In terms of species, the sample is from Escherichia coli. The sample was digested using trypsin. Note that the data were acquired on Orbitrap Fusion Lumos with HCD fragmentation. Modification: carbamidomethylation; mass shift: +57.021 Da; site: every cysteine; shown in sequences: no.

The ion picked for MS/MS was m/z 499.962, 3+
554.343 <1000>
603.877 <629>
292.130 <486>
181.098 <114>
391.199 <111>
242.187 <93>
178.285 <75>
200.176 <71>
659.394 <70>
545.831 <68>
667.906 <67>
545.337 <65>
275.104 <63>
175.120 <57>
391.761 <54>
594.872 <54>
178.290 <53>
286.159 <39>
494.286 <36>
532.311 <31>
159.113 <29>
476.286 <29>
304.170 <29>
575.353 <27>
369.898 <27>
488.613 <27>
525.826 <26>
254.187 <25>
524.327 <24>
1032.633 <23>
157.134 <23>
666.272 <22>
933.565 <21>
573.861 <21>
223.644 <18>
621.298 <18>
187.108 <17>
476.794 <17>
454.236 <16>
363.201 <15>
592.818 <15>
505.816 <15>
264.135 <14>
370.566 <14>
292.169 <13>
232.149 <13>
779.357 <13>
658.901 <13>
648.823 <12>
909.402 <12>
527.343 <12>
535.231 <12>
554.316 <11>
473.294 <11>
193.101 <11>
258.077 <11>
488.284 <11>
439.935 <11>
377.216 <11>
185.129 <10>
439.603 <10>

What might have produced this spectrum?
YQVPVEVRPVRR, almost certain, 99%

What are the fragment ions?
554.34: y9++, 603.88: y10++, 292.13: b2, 391.20: b3, 659.39: y11-NH3++, 545.83: y9-NH3++, 667.91: y11++, 545.34: y9-H2O++, 275.10: b2-NH3, 175.12: y1, 391.76: y6++, 594.87: y10-H2O++, 494.29: parent-NH3+++, 369.90: y9+++, 363.20: a3, 505.82: y8++, 264.14: a2, 658.90: y11-H2O++, 527.34: y4